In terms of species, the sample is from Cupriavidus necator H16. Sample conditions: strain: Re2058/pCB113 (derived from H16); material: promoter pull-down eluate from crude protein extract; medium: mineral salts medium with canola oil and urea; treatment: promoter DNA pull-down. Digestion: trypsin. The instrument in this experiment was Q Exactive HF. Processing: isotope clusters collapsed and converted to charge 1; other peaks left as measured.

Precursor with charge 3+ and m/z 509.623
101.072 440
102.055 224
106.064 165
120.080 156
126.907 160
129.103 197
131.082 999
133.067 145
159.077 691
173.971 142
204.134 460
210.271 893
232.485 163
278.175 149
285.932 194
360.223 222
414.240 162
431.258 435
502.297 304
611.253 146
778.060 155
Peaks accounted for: 204.134 is y2, 360.223 is y4, 431.258 is y5, 502.297 is y6, 159.077 is b2, 414.240 is b5, 129.103 is y1-H2O, 131.082 is a2, 101.072 is Q immonium, 102.055 is E immonium
Best match: SAAALLEQLQAAGVGK (0.90)
PTMs: none | Formula: C66H115N19O22 | Cleavages seen: 6 of 15 | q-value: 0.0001 | From protein: Translation initiation factor IF-2 (infB, Q0K9B9) | Location: 16-31 | Species: Cupriavidus necator | Precursor neutral mass: 1525.847 Da | Order not fixed by the main ion series: S1-A2, A3-L5, L6-Q10, G13-V14, G15-K16